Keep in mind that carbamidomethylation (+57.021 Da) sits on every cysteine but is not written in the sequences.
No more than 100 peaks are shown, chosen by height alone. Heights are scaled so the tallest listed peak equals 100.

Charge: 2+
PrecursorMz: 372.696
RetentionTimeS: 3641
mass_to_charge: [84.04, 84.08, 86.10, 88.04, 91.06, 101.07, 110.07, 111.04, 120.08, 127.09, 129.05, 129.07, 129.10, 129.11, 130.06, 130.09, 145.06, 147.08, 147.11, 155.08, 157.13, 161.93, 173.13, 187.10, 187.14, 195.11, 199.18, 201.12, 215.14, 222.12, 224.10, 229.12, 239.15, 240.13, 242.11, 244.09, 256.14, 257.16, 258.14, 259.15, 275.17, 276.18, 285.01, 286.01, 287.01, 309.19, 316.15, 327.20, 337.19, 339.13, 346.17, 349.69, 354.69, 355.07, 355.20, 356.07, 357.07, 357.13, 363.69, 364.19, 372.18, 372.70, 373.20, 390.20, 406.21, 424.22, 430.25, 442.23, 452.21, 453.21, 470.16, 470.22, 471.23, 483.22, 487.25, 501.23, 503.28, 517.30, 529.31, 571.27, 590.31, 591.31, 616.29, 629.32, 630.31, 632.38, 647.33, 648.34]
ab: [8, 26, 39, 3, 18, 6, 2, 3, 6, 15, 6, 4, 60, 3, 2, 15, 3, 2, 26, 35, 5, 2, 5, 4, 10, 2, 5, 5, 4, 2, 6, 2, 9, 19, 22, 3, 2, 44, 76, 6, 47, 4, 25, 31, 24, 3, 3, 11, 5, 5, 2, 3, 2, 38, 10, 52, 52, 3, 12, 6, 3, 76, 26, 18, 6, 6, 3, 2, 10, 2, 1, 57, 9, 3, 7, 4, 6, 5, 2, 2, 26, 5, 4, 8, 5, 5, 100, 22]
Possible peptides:
  GSLPDQK, probability 90%
Molecular formula: C31H53N9O12
Calculated monoisotopic mass: 743.3814 Da
Bonds covered: 5 of 6
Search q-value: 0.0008
Precursor neutral mass: 743.377 Da
What each peak is:
ion	m/z
Imm-Q-NH3	84.04
Imm-K-NH3	84.08
Imm-L/I	86.10
Imm-D	88.04
Imm-Q	101.07
y(1)-H2O	129.10
y(1)-NH3	130.09
b(2)	145.06
y(1)	147.11
b(3)-H2O	240.13
y(2)-H2O	257.16
b(3)	258.14
b(3) M+1	259.15
y(2)	275.17
y(2) M+1	276.18
a(4)	327.20
b(4)-H2O	337.19
b(4)	355.20
precursor-H2O^2	363.69
precursor-NH3^2	364.19
precursor^2	372.70
precursor^2 M+1	373.20
y(3)	390.20
a(5)	442.23
b(5)-H2O	452.21
b(5)-H2O M+1	453.21
b(5)	470.22
b(5) M+1	471.23
y(4)	487.25

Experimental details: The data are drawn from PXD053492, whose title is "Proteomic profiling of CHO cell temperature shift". Origin (species): Cricetulus griseus. Recorded for this sample: strain: CHO-K1 (monoclonal antibody producing); material: cells; medium: SFM-II; treatment: temperature shift to 31 °C. Digestion: trypsin. Mass spectrometer Orbitrap Eclipse, fragmentation HCD.